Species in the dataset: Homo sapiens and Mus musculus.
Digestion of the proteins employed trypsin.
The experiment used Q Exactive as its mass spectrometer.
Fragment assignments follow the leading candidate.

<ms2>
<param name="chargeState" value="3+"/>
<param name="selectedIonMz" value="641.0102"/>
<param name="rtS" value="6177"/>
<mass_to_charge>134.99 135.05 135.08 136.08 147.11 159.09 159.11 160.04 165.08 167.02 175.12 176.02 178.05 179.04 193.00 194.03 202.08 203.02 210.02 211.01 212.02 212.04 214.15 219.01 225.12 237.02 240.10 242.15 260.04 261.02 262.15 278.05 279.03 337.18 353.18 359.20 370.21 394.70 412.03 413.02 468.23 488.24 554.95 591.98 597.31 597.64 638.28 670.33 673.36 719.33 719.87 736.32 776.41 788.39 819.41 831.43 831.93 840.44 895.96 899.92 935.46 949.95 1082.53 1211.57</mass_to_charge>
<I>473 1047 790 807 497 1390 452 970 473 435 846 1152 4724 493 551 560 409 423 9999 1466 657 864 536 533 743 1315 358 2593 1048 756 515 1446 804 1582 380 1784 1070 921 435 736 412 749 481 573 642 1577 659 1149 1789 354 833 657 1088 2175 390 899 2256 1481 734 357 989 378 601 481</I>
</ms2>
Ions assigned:
| m/z | ion |
|---|---|
| 175.12 | y(1) +R |
| 262.15 | y(2) +S |
| 359.20 | y(3) +P |
| 488.24 | y(4) +E |
| 673.36 | y(6) +GK |
| 337.18 | y(6) 2+ |
| 788.39 | y(7) +N(deam) |
| 394.70 | y(7) 2+ |
| 935.46 | y(8) +F |
| 468.23 | y(8) 2+ |
| 1082.53 | y(9) +F |
| 1211.57 | y(10) +E |
| 670.33 | y(11) 2+ +K |
| 719.87 | y(12) 2+ +V |
| 776.41 | y(13) 2+ +L |
| 840.44 | y(14) 2+ +Q |
| 242.15 | b(2) +IQ |
| 370.21 | b(3) +Q |
| 831.43 | y(14)-H2O 2+ |
| 831.93 | y(14)-NH3 2+ |
| 895.96 | y(15)-NH3 2+ |
| 225.12 | b(2)-NH3 |
| 353.18 | b(3)-NH3 |
| 214.15 | a(2) |
Best candidate: IQQLVKEFFN(deam)GKEPSR
Est. probability: 99%
Monoisotopic mass: 1920.0105 Da | Backbone bonds with an ion: 13 of 15 | Precursor neutral mass: 1920.009 Da | Stretches of unproven order: I1-Q2, G11-K12